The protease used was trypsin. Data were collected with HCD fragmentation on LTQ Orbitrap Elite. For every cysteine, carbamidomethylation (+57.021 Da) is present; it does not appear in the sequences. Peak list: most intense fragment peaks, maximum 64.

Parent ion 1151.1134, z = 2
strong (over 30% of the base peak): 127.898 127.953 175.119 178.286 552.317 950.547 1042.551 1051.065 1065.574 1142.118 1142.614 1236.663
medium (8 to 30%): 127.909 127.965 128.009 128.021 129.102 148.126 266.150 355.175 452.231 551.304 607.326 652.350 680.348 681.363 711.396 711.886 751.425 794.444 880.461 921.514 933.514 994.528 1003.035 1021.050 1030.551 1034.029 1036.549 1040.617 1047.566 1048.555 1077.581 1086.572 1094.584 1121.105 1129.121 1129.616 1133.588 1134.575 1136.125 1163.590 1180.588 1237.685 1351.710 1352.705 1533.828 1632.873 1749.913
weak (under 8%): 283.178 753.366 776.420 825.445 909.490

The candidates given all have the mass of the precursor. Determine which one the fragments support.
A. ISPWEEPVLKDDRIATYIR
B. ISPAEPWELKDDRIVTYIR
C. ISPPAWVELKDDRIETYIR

C, ISPPAWVELKDDRIETYIR.

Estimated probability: 0.99
Identified fragments: y1 at 175.119, PPA internal at 266.150, PPAW internal at 452.231, PPAWV internal at 551.304, y4 at 552.317, b6 at 652.350, PPAWVE internal at 680.348, y5 at 681.363, y11^2 at 711.396, b7 at 751.425, y6 at 794.444, y13^2 at 825.445, b8 at 880.461, y14-H2O^2 at 909.490, y7-NH3 at 933.514, y7 at 950.547, y17-NH3^2 at 1042.551, y8-H2O at 1047.566, y8-NH3 at 1048.555, y17^2 at 1051.065, y8 at 1065.574, y18^2 at 1094.584, p-H2O^2 at 1142.118, p-NH3^2 at 1142.614, y9-NH3 at 1163.590, y9 at 1180.588, b11 at 1236.663, b12 at 1351.710, b12 13C at 1352.705, y13-NH3 at 1632.873, b15 at 1749.913